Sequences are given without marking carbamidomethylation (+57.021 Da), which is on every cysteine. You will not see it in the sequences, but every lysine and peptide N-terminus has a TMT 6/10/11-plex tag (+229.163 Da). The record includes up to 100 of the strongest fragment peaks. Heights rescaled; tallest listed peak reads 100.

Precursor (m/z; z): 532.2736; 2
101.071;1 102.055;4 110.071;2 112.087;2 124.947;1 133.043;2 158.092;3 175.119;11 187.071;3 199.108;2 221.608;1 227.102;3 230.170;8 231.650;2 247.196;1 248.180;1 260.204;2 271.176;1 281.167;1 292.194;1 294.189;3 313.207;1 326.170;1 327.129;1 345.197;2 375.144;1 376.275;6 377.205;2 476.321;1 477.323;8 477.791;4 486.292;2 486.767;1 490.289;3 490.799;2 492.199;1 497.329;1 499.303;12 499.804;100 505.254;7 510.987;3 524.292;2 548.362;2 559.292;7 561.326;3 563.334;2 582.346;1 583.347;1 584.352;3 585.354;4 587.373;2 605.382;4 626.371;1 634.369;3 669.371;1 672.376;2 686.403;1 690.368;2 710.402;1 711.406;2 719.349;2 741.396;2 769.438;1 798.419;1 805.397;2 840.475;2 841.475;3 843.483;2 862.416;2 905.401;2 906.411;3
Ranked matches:
* DVDLCGR, probability 0.90
PTMs: only the fixed ones
Formula: C40[13C]4H75N12[15N]O15S
Monoisotopic mass: 1062.5331 Da
Error: -0.4 ppm
Cleavages seen: 4 of 6
Measured neutral mass: 1062.533 Da
Order not shown by the fragments: V2-D3, C5-G6
Matched peaks: 175.12 -> y1, 505.25 -> y4, 719.35 -> y6, 345.20 -> b1, 559.29 -> b3, 672.38 -> b4, 158.09 -> y1-NH3, 375.14 -> y3-NH3, 112.09 -> immonium R-NH3, 133.04 -> immonium C(cam), 230.17 -> tag ion

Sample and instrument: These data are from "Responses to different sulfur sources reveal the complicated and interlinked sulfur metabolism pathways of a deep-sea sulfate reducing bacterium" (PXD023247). Sample species: Oceanidesulfovibrio marinus. Recorded for this sample: run type: fraction series; strain: CS1; material: cells. Proteolytic enzyme: trypsin. Acquired on Q Exactive Plus with HCD.